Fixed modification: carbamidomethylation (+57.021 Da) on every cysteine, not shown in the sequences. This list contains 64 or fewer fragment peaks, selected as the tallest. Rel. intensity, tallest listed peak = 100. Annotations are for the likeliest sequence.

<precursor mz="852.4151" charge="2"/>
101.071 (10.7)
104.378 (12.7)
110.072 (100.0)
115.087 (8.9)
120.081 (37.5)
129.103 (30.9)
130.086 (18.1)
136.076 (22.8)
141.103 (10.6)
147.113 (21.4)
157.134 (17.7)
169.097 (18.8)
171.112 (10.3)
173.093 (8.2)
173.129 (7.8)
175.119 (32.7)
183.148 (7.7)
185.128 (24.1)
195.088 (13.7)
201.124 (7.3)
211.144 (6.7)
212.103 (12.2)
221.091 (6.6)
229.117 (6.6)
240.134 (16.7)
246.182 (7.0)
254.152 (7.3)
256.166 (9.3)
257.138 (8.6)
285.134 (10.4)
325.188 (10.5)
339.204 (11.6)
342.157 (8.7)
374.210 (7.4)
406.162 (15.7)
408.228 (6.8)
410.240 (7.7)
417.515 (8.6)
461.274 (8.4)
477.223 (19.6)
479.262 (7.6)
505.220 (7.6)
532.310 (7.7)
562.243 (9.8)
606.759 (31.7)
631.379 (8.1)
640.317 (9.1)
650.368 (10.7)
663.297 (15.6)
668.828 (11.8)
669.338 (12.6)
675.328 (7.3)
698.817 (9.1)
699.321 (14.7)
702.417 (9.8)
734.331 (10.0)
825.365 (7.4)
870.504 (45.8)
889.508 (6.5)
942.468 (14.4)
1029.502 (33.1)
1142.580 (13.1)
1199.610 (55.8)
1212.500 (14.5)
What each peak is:
ion	m/z
y_1 +R	175.119
y_3 +AQ	374.210
y_5 +YI	650.368
y_7 +YE	942.468
y_8 +S	1029.502
y_9 +L	1142.580
y_10 +G	1199.610
y_11++ +H	668.828
b_2 +YG	221.091
b_4 +FH	505.220
b_5 +G	562.243
b_6 +L	675.328
a_4	477.223
int GFH	342.157
imm. Q	101.071
imm. H	110.072
imm. F	120.081
imm. Y	136.076
Ranking: {"YGFHGLSYEYIAQR": 0.99}
Formula: C80H110N20O22
Calculated monoisotopic mass: 1702.8104 Da
Error: +3.1 ppm
Explained intensity: 41%
Bond coverage: 9 of 13
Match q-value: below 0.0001
Protein's organism: Bordetella bronchiseptica

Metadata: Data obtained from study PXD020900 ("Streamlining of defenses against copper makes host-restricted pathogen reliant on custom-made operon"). The sample comes from Bordetella bronchiseptica. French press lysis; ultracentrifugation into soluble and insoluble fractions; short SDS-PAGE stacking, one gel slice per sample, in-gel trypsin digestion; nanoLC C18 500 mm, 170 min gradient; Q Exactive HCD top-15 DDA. The sample: material: cells; medium: Stainer-Scholte medium. Proteins were subjected to digestion with trypsin. Spectrometer: Q Exactive.